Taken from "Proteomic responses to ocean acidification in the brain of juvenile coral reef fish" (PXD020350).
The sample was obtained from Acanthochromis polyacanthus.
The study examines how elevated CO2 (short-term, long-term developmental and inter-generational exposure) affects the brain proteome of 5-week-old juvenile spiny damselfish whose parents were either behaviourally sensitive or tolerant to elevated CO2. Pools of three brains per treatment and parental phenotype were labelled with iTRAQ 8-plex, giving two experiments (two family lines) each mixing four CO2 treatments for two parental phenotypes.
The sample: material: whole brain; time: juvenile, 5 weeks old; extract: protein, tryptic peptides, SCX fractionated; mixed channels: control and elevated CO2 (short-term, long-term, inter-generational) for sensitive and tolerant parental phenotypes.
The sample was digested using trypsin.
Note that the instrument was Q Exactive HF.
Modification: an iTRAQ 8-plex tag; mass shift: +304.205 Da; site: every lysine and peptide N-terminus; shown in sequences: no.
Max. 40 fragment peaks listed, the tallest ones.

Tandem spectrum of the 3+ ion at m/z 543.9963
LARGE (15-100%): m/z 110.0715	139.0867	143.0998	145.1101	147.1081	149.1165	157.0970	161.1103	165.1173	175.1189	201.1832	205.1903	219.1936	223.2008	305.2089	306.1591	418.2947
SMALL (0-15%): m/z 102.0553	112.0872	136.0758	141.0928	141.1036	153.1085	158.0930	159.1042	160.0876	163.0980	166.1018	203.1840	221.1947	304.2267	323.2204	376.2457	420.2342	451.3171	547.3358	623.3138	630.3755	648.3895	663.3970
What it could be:
1) IETLFKDR: very high, 99%
Elemental formula: C60[13C]14H124N18[15N]2O20 | Monoisotopic mass: 1628.9711 Da | Precursor error: -2.5 ppm | Order not fixed by the main ion series: L4-D7
Interpreted peaks:
ion	m/z
y(1)+	175.1189
b(1)+	418.2947
b(2)+	547.3358
b(3)+	648.3895
y(1)-NH3+	158.0930
b(3)-H2O+	630.3755
Imm-E	102.0553
Imm-R-NH3	112.0872